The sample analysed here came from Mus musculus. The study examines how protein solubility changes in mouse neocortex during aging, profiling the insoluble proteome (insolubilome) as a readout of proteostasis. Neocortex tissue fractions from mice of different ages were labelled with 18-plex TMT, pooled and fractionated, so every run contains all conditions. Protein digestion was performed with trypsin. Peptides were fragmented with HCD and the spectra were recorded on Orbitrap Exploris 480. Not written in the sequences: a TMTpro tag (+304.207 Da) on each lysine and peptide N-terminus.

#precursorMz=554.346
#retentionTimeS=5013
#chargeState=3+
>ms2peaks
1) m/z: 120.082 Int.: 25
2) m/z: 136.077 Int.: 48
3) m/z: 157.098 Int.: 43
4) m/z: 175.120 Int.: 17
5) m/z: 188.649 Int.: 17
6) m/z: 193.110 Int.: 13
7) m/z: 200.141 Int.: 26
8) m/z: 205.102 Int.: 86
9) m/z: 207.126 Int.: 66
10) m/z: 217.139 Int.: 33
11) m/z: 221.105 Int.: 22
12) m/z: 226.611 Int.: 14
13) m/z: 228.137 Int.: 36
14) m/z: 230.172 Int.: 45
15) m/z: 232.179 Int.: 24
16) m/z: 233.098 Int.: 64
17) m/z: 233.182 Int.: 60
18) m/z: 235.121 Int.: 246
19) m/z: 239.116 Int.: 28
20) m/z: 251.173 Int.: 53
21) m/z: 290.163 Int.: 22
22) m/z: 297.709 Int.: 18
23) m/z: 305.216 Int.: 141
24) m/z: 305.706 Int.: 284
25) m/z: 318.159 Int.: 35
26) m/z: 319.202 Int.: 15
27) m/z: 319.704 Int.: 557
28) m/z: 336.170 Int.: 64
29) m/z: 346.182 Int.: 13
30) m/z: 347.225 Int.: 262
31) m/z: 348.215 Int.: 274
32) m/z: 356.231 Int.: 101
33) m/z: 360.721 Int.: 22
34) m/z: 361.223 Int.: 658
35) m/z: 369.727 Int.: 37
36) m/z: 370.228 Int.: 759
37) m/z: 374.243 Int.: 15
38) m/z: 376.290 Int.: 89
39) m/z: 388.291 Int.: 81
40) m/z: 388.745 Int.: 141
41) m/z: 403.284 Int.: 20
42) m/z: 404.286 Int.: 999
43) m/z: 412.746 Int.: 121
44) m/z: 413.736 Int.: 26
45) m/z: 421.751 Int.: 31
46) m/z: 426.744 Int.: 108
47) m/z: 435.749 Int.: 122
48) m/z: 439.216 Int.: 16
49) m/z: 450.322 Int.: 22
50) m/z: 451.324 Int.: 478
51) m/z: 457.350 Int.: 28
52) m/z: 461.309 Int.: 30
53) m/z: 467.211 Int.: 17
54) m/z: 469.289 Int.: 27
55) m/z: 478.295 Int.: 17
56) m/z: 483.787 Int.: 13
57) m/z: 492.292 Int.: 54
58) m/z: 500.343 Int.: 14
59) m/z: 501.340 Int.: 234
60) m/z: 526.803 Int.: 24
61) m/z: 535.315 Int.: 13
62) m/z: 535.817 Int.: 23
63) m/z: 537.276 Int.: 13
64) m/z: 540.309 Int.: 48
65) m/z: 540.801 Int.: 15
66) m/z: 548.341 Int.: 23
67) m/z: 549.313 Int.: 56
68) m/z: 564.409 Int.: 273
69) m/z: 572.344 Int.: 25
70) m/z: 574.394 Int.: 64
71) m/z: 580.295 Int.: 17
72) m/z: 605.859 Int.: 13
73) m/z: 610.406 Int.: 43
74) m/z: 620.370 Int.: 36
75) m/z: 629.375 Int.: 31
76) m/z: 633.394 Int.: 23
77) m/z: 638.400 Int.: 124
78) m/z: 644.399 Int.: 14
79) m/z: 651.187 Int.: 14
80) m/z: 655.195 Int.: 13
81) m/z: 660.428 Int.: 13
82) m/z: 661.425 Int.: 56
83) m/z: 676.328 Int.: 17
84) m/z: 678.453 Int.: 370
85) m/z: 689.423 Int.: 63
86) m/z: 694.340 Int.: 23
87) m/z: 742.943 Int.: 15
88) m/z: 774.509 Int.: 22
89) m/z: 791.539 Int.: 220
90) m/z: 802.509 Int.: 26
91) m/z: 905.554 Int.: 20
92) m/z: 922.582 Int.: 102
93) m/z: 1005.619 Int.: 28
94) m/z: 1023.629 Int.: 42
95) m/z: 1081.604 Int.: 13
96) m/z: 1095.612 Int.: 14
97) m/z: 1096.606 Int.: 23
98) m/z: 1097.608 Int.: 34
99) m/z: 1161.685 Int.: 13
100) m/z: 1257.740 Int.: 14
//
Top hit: VPHTMLNLK
Posterior probability: 0.99
Formula: C63[13C]14H131N15[15N]4O18S
Calculated mass: 1659.9991 Da
Backbone bonds with an ion: 8 of 8
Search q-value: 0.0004
Source protein: Agrin (Agrn, A2ASQ1)
Protein positions: 1638-1646
Taxon: Mus musculus
Measured neutral mass: 1660.016 Da
Marked peaks:
  404.286 b1
  370.228 b4^2+
  361.223 b4-H2O^2+
  319.704 b3^2+
  451.324 y1
  678.453 y3
  564.409 y2
  235.121 PH internal
  501.340 b2
  791.539 y4
  305.216 tag ion
  638.400 b3
  435.749 b5^2+
  426.744 b5-H2O^2+
  922.582 y5
  376.290 a1
  205.102 TM-CO internal
  207.126 PH-CO internal
  336.170 PHT internal
  233.098 TM internal
  661.425 y3-NH3
  549.313 b7^2+
  492.292 b6^2+
  540.309 b7-H2O^2+
  610.406 a3
  1023.629 y6
  228.137 LN internal
  620.370 y8-H2O^2+
  318.159 PHT-H2O internal
  629.375 y8^2+
  239.116 HT internal
  1005.619 y6-H2O
  200.141 LN-CO internal
  694.340 PHTMLN internal
  548.341 parent-H2O^3+
  221.105 HT-H2O internal
  774.509 y4-NH3
  905.554 y5-NH3
  580.295 PHTML internal
  467.211 PHTM internal
  540.801 b7-NH3^2+
  1257.740 y8
  605.859 b8^2+
  346.182 TML internal